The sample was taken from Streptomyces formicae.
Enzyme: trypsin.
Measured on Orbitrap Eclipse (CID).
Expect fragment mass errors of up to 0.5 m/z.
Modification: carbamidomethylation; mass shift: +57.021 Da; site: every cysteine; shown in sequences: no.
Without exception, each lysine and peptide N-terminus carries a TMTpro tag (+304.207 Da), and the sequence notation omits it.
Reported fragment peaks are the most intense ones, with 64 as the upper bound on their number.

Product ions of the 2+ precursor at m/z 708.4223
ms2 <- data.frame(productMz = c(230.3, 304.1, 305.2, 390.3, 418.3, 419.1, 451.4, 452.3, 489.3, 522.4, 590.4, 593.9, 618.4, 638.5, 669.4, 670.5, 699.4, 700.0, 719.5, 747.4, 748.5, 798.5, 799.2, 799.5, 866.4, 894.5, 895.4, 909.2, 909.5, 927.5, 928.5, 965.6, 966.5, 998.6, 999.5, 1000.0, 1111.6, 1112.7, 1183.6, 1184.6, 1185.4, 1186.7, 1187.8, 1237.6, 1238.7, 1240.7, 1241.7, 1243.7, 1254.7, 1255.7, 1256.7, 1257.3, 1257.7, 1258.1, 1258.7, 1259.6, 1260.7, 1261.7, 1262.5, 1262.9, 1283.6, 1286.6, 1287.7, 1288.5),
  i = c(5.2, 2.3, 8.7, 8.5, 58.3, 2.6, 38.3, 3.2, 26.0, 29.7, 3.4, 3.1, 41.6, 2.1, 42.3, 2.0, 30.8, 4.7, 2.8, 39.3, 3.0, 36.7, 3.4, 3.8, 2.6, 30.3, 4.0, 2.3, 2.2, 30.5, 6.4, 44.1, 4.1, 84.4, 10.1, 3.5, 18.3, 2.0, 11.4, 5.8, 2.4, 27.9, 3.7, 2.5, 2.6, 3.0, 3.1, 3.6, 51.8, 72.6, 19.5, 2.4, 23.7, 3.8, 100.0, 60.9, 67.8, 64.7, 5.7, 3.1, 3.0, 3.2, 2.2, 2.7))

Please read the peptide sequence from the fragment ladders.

For precursor m/z 708.4223 and charge 2+: neutral mass 1414.830 Da.

The y series is read from the C-terminus and starts from water plus a proton (19.018):
y1 451.4: +432.4 = K(+304.21)
y2 522.4: +71.0 = A
y3 669.4: +147.0 = F
y4 798.5: +129.1 = E
y5 927.5: +129.0 = E
y6 998.6: +71.1 = A
MH+ minus the last y ion: 417.2 = L/I with the terminal +304.21

The b series is read from the N-terminus and starts from a proton (1.007):
b1 418.3: +417.3 = L/I with the terminal +304.21
b2 489.3: +71.0 = A
b3 618.4: +129.1 = E
b4 747.4: +129.0 = E
b5 894.5: +147.1 = F
b6 965.6: +71.1 = A
From the last b ion up to MH+ less water: 432.2 = K(+304.21)

The matched peptide reads LAEEFAK and has a calculated mass of 1414.832 Da. The steps do not tell L from I, so the letters chosen there are not shown by the ladders.

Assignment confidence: 99%
Fragment matches: a1 (390.3); b1 (418.3); y1 (451.4); y1 M+1 (452.3); b2 (489.3); y2 (522.4); a3 (590.4); b3 (618.4); y3 (669.4); y3 M+1 (670.5); prec-H2O^2 (699.4); a4 (719.5); b4 (747.4); b4 M+1 (748.5); y4 (798.5); b5 (894.5); b5 M+1 (895.4); y5-H2O (909.5); y5 (927.5); y5 M+1 (928.5); b6 (965.6); b6 M+1 (966.5); y6 (998.6); y6 M+1 (999.5)